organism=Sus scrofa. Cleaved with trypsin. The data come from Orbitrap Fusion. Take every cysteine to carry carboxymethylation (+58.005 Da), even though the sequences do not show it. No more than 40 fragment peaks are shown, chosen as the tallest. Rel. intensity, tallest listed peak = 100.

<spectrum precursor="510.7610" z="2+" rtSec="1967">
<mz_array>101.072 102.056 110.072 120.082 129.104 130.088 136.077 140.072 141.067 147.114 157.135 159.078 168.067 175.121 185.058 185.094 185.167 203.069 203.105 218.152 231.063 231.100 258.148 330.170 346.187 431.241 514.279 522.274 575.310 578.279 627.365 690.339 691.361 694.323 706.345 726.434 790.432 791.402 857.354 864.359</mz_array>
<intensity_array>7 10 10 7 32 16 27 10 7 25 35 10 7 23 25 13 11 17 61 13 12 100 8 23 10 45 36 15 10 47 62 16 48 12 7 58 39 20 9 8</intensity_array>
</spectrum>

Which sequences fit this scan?
TEVLM[Oxidation]GAQR
Match confidence: high, 99%

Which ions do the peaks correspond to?
175.121 (y1) | 431.241 (y4) | 578.279 (y5) | 691.361 (y6) | 346.187 (y6++) | 790.432 (y7) | 231.100 (b2) | 330.170 (b3) | 514.279 (y5-CH4SO) | 627.365 (y6-CH4SO) | 726.434 (y7-CH4SO) | 203.105 (a2) | 101.072 (imm(Q)) | 102.056 (imm(E))

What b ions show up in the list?
b2 and b3.

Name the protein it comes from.
Laminin subunit beta-2 (LAMB2, A0A8D0Q8X1), residues 1456 to 1464; the same sequence is also encoded elsewhere (other genes: 17).

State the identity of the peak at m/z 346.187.
Peak m/z 346.187 -> y6++: the last 6 residues (LMGAQR), charge 2+.

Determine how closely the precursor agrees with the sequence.
The expected m/z is 510.7608, making the error +0.5 ppm.